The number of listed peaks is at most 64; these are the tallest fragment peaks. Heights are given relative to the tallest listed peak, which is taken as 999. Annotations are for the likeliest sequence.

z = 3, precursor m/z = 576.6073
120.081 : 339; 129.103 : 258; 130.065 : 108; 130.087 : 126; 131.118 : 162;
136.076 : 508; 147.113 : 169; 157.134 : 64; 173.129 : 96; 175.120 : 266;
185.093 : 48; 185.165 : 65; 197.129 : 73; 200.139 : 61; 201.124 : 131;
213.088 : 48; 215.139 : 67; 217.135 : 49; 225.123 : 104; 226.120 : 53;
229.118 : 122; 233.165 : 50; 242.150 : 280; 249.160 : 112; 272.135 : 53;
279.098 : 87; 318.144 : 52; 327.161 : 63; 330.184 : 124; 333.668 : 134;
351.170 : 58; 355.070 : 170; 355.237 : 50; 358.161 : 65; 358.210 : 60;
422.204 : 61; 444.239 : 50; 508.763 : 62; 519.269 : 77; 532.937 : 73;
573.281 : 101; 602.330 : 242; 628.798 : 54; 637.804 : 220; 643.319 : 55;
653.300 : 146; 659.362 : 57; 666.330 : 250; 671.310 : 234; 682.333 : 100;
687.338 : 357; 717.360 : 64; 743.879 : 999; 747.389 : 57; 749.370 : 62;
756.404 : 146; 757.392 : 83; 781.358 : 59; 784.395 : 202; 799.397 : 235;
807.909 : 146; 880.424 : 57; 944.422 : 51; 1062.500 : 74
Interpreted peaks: 136.076: imm(Y), 120.081: imm(F), 129.103: y_1-18, 666.330: y_6, 602.330: y_6-64, 671.310: b_6, 784.395: b_7, 147.113: y_1, 756.404: a_7, 653.300: b_6-18, 333.668: y_6^2, 130.087: y_1-17, 1062.500: b_9, 717.360: y_7-64, 422.204: y_4, 358.210: y_4-64, 781.358: y_7, 351.170: y_3, 880.424: y_8-64, 643.319: a_6, 272.135: b_2, 944.422: y_8
Possible sequences:
* DRPQSSIYDPFAGM(+15.99)K | 99%
Mods: oxidation on M14; Chemical formula: C75H114N20O25S; Theoretical neutral mass: 1726.7985 Da; Mass error: +0.9 ppm; Explained intensity: 39%; Bonds covered: 8 of 14; Observed mass: 1726.800 Da; Residues whose order the peaks leave open: D1-R2, P3-S6, P10-F11, G13-M14

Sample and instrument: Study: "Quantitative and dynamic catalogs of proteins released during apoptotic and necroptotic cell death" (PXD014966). Derived from Homo sapiens. The sample: treatment: vehicle (DMSO); time: 7 h; method: label-free. The protein sample was treated with trypsin for digestion. Fragmentation | HCD.